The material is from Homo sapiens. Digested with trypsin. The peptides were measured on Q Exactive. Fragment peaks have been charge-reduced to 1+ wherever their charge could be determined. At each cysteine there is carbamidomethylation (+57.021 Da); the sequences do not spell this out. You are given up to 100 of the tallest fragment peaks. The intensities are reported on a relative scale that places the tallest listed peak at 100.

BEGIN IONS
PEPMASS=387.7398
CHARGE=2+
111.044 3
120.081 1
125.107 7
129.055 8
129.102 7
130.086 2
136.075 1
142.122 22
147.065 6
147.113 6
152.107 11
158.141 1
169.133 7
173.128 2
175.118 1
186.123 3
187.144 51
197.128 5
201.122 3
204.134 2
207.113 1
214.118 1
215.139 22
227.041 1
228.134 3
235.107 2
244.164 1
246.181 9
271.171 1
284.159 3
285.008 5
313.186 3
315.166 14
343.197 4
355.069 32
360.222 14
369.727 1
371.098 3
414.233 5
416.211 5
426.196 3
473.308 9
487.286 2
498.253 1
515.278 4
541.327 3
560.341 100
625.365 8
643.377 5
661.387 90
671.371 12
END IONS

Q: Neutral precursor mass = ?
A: M = (m/z − 1.00728) × 2 = 773.465 Da.

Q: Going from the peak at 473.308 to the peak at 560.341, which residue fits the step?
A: Taking the difference yields 87.033, in agreement with serine (S), residue mass 87.032.

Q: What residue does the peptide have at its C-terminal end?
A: Lysine, i.e. K.

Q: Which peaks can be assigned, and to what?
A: 147.113 y1 +K, 246.181 y2 +V, 360.222 y3 +N, 473.308 y4 +L, 560.341 y5 +S, 661.387 y6 +T, 215.139 b2 +LT, 129.102 y1-H2O, 130.086 y1-NH3, 343.197 y3-NH3, 643.377 y6-H2O, 197.128 b2-H2O, 284.159 b3-H2O, 187.144 a2, 173.128 int(SL-CO), 186.123 int(NV-CO), 201.122 int(SL), 214.118 int(NV), 228.134 int(LN), 315.166 int(SLN), 414.233 int(SLNV), 416.211 int(TSLN)

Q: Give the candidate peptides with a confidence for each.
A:
  LTSLNVK	near certain

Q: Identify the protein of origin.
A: Polypyrimidine tract-binding protein 3 (PTBP3, O95758), residues 258 to 264; it is shared, with other genes numbering 2.